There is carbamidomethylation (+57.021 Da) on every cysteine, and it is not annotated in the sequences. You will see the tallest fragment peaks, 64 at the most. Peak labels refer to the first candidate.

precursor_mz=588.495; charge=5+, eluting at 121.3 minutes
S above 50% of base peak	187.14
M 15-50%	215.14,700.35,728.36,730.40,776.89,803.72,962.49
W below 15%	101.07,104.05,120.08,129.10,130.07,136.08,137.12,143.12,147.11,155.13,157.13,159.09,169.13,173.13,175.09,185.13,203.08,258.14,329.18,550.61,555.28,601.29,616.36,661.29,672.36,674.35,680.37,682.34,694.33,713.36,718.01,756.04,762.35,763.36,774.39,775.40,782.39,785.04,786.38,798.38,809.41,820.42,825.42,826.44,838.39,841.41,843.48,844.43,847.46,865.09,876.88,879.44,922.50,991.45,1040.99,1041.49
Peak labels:
* 147.11 = y1 +K
* 838.39 = y6
* 762.35 = y12^2
* 876.88 = y14^2 +ND
* 991.45 = y16^2 +TK
* 1040.99 = y17^2 +V
* 694.33 = y17^3
* 718.01 = y18^3 +A
* 803.72 = y21^3 +GSL
* 841.41 = y22^3 +L
* 865.09 = y23^3 +A
* 215.14 = b2 +TL
* 674.35 = b7
* 129.10 = y1-H2O
* 774.39 = y6-CH4SO
* 187.14 = a2
* 157.13 = int. AL-CO
* 175.09 = int. MA-CO
* 185.13 = int. AL
* 203.08 = int. MA
* 258.14 = int. LGS
* 329.18 = int. ALGS
* 104.05 = M immonium
* 120.08 = F immonium
* 136.08 = Y immonium
* 159.09 = W immonium
* 1041.49 = y17^2 M+1
Plausible peptides:
- TLMALGSLAVTKNDGHYRGDPNWFM[+15.9949]K [high, 90%]
Modified residues: oxidation on M25
Molecular formula: C130H200N36O38S2
Calculated monoisotopic mass: 2937.4266 Da
From protein: Transgelin (TAGLN, Q01995)
Neutral mass: 2937.439 Da
Residues whose order the peaks leave open: T1-L2, G6-S7, T11-K12, N13-D14, G15-D20, P21-M25

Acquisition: The specimen is from Homo sapiens. Conditions of this sample: material: prostate tissue, FFPE radical prostatectomy; extract: whole cell protein extract, FASP digest; method: super-SILAC spike-in, SAX fractionation, Q Exactive. The digestion used trypsin. These are HCD spectra.